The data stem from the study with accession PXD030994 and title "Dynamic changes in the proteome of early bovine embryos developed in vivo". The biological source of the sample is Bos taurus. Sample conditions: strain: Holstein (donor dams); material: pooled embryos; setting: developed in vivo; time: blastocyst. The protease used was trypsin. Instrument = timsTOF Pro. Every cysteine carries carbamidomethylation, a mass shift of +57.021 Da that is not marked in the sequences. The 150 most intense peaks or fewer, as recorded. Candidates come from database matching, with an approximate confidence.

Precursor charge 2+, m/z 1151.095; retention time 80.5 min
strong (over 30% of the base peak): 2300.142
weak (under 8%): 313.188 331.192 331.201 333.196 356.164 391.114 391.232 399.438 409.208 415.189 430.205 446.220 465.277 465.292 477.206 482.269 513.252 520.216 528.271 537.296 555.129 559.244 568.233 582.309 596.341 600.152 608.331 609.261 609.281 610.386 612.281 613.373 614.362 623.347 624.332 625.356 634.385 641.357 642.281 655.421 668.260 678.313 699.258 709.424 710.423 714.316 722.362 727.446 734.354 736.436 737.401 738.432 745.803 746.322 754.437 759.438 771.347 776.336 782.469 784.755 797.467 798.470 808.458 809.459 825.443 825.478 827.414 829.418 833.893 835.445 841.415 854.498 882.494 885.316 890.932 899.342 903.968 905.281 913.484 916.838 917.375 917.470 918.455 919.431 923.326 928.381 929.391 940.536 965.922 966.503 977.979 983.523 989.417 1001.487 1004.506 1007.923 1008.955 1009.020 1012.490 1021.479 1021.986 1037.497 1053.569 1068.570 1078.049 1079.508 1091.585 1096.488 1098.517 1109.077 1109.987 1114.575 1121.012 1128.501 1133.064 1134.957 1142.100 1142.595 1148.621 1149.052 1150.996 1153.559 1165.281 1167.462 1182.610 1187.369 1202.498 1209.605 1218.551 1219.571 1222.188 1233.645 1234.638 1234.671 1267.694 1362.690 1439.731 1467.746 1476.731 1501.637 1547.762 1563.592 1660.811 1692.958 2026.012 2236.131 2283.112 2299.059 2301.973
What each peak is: y3-H2O at 313.188 | y3 at 331.192 | y4 at 446.220 | b6 at 528.271 | y5 at 609.281 | b7-H2O at 623.347 | b7-NH3 at 624.332 | b7 at 641.357 | y6 at 722.362 | b8-H2O at 736.436 | b8-NH3 at 737.401 | b8 at 754.437 | b9-NH3 at 808.458 | b9-NH3 iso1 at 809.459 | b9 at 825.478 | y7 at 835.445 | a10 at 854.498 | b10 at 882.494 | y20^2 at 1009.020 | b12 at 1068.570 | parent-H2O^2 at 1142.100 | parent-NH3^2 at 1142.595 | b13 at 1182.610 | y11 at 1233.645 | y11 iso1 at 1234.638 | y12 at 1362.690 | y14 at 1476.731 | y15 at 1547.762 | y16 at 1660.811
Best match: GNISGVLIAGGENGNIILYDPSK
Estimated confidence: 0.90
Modifications: none
Formula: C101H165N27O34
Calculated mass: 2300.2012 Da
Matched intensity: 22%
Cleavages seen: 14 of 22
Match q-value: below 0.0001
Protein: Protein transport protein Sec31A (SEC31A, A0AAA9SZZ0)
Position in protein: 83-105
Residues whose order the peaks leave open: G1-I3, S4-V6, G14-I16, P21-K23